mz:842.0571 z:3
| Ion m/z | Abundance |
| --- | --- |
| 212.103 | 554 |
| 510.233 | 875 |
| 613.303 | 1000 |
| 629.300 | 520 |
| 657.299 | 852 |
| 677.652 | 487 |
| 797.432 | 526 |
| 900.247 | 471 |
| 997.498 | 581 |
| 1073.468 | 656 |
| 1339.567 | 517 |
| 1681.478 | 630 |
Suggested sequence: GSIHDFPGFDPNQDAEALYTAMK - high
Molecular formula: C112H162N28O37S | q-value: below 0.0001 | Source protein: Annexin A6 (ANXA6, P08133)
Assignments: int. PN = 212.10 | b5 = 510.23 | y5 = 613.30 | a6 = 629.30 | b6 = 657.30 | y7 = 797.43 | y9 = 997.50 | b10 = 1073.47

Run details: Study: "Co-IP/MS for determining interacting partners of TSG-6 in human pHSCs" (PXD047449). Origin (species): Homo sapiens. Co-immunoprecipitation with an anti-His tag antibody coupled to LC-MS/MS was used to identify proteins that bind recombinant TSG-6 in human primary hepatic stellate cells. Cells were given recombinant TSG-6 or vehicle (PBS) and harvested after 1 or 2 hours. Experimental condition: material: primary hepatic stellate cells; treatment: vehicle (PBS); time: 1 h; extract: anti-His tag co-immunoprecipitation. Proteolytic enzyme: trypsin. Fragmentation was carried out by HCD, with Orbitrap Fusion as the instrument.